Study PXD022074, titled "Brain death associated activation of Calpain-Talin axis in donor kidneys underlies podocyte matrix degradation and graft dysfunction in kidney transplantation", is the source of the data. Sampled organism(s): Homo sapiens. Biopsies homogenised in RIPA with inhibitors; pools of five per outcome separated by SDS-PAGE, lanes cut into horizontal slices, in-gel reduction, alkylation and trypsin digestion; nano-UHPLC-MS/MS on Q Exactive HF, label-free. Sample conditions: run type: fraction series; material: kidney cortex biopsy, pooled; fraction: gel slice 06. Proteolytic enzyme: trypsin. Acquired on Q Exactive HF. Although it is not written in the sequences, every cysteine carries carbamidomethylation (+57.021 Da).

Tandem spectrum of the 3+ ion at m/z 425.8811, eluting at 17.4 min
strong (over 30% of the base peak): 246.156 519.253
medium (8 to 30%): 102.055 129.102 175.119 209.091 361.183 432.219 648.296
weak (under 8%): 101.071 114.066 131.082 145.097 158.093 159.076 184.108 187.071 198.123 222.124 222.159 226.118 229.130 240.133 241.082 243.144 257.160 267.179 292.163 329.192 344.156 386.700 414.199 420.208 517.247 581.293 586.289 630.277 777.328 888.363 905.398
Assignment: NKKQEESADAR
Estimated confidence: 0.99
Calculated mass: 1274.6215 Da
Precursor mass error: -0.0 ppm
Matched intensity: 77%
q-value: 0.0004
Source protein: Protein flightless-1 homolog (FLII, Q13045)
Organism: Homo sapiens
Measured neutral mass: 1274.621 Da
Order not shown by the fragments: none
Peaks accounted for: y1 = 175.119, y2 = 246.156, y3 = 361.183, y4 = 432.219, y5 = 519.253, y6 = 648.296, y7 = 777.328, y8 = 905.398, y9²⁺ = 517.247, y10²⁺ = 581.293, b2 = 243.144, y1-NH3 = 158.093, y2-NH3 = 229.130, y3-NH3 = 344.156, y6-H2O = 630.277, y8-NH3 = 888.363, b2-NH3 = 226.118, b7-NH3²⁺ = 414.199, precursor-NH3³⁺ = 420.208, SA-CO internal = 131.082, SA internal = 159.076, AD internal = 187.071, KQ internal = 257.160, imm Q = 101.071, imm E = 102.055